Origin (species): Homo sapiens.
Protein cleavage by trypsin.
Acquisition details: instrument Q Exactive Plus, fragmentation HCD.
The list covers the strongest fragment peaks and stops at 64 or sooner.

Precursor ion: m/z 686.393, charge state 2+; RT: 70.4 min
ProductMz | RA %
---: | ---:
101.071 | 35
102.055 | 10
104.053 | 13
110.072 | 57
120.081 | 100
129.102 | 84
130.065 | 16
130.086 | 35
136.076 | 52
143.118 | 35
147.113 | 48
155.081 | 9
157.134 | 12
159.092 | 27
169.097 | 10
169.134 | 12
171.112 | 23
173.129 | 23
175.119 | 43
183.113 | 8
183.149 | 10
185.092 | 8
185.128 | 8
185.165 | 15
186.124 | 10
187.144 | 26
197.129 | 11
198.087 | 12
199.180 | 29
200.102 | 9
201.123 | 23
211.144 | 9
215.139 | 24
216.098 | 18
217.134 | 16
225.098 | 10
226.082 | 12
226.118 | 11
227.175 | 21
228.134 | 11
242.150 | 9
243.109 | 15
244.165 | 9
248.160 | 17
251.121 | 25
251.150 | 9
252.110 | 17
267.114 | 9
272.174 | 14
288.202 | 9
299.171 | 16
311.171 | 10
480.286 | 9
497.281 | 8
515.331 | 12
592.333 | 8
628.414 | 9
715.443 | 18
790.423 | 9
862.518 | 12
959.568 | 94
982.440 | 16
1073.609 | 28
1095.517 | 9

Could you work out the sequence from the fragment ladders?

The precursor at m/z 686.393, charge 2+, has a neutral mass of 1370.771 Da.

The y ions, taken from the C-terminus, build up from water plus a proton (19.018):
y1 175.119: +156.101 = R
y2 288.202: +113.083 = L/I
y4 515.331: +227.129 = a gap, perhaps A + R, or L/I + N, or Q + V
y5 628.414: +113.083 = L/I
y6 715.443: +87.029 = S
y7 862.518: +147.075 = F
y8 959.568: +97.050 = P
y9 1073.609: +114.041 = N
Final y -> MH+: 298.17 = residues left unassigned

The b ions, taken from the N-terminus, build up from a proton (1.007):
b2 171.112: +170.105 = a gap, perhaps A + V, or G + L/I
b3 299.171: +128.059 = Q

Together the steps give [170.105 Da]QNPFSL[227.129 Da]LR, with each open stretch written as its mass. Read L as L or I.

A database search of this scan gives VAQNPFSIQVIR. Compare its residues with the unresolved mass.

The gap of 170.105 is VA, calculated 170.106.
The gap of 227.129 is QV, calculated 227.127.
Whole peptide: calculated 1370.767 Da, measured 1370.771.

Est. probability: 99%
Fragment assignments: Q immonium 101.071 | F immonium 120.081 | a2+ 143.118 | b2+ 171.112 | y1+ 175.119 | y2+ 288.202 | b3+ 299.171 | y8++ 480.286 | y4+ 515.331 | y10-H2O++ 592.333 | y5+ 628.414 | y6+ 715.443 | y7+ 862.518 | y8+ 959.568 | y9+ 1073.609